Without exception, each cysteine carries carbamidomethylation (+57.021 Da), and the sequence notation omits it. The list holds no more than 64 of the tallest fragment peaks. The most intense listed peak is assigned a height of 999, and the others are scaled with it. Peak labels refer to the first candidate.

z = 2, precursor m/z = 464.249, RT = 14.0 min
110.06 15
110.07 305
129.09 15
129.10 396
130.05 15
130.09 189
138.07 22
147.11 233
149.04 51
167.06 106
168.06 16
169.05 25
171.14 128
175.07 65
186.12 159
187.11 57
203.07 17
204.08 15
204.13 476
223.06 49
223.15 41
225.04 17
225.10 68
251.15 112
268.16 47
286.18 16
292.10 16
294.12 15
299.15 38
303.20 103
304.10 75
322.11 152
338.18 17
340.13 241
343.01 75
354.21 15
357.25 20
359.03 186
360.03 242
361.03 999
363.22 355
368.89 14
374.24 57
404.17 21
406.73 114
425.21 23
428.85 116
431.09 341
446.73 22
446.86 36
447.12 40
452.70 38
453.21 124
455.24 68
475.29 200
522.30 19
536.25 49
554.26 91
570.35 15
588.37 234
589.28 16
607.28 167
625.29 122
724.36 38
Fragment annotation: 147.11 [y1 +K], 204.13 [y2 +G], 303.20 [y3 +V], 374.24 [y4 +A], 475.29 [y5 +T], 588.37 [y6 +L], 363.22 [y7++ +H], 406.73 [y8++ +S], 203.07 [b2 +DS], 340.13 [b3 +H], 453.21 [b4 +L], 554.26 [b5 +T], 625.29 [b6 +A], 724.36 [b7 +V], 129.10 [y1-H2O], 130.09 [y1-NH3], 186.12 [y2-H2O], 187.11 [y2-NH3], 286.18 [y3-NH3], 354.21 [y7-H2O++], 322.11 [b3-H2O], 536.25 [b5-H2O], 607.28 [b6-H2O], 175.07 [a2], 425.21 [a4], 455.24 [prec-H2O++], 223.15 [internal HL-CO], 225.10 [internal SH], 251.15 [internal HL], 338.18 [internal SHL], 110.07 [H immonium]
First choice: DSHLTAVGK
How sure: near certain
Molecular formula: C39H66N12O14
Backbone bonds with an ion: 8 of 8
From protein: Deoxyribonuclease-1 (DNASE1, P24855)
Residues: 64-72
Order not fixed by the main ion series: none

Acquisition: The biological source of the sample is Homo sapiens. The sample: material: urine; clinical group: healthy; extract: protein fraction (ultrafiltration retentate, digested); fraction: fraction 6; method: LC-MS/MS, Q Exactive. The data were collected using HCD fragmentation.